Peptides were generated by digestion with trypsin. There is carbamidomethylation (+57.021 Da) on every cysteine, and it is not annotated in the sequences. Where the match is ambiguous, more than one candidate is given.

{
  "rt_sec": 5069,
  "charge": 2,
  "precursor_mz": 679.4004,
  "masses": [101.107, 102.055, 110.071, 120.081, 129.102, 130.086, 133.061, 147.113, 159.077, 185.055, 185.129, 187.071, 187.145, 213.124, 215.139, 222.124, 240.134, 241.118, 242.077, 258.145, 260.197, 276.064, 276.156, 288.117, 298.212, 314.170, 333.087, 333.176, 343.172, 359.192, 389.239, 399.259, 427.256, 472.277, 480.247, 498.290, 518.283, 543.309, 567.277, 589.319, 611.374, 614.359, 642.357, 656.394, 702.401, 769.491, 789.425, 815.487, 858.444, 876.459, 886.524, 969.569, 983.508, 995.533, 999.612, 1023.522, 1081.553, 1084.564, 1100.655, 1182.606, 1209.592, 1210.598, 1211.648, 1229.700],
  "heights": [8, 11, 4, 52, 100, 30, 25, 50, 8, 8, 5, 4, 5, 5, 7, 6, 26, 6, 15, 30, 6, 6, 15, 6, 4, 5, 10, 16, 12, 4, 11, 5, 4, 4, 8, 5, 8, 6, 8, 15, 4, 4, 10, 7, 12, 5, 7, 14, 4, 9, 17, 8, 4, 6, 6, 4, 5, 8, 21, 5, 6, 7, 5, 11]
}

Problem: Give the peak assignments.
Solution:
m/z 101.107: a1
m/z 102.055: imm. E
m/z 129.102: y1-18
m/z 130.086: y1-17
m/z 147.113: y1
m/z 185.129: internal LA
m/z 187.145: internal TL-28
m/z 215.139: internal TL
m/z 240.134: b2-18
m/z 241.118: b2-17
m/z 258.145: b2
m/z 276.156: y2
m/z 298.212: internal LAL
m/z 314.170: internal IAE
m/z 359.192: b3
m/z 389.239: y3
m/z 399.259: internal TLAL
m/z 427.256: internal LIAE
m/z 472.277: b4
m/z 518.283: y4
m/z 543.309: b5
m/z 589.319: y5
m/z 656.394: b6
m/z 702.401: y6
m/z 815.487: y7
m/z 886.524: y8
m/z 969.569: b9
m/z 999.612: y9
m/z 1100.655: y10
m/z 1229.700: y11

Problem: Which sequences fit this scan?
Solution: KETLALIAEIEK - 0.99

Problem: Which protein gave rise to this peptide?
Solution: Elongation factor Ts (tsf, P55975, Helicobacter pylori), residues 212 to 223.

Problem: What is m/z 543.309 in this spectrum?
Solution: The ion b5 gives the peak at m/z 543.309; it corresponds to the first 5 residues (KETLA), charge 1+.

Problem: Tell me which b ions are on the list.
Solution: b2, b3, b4, b5, b6 and b9.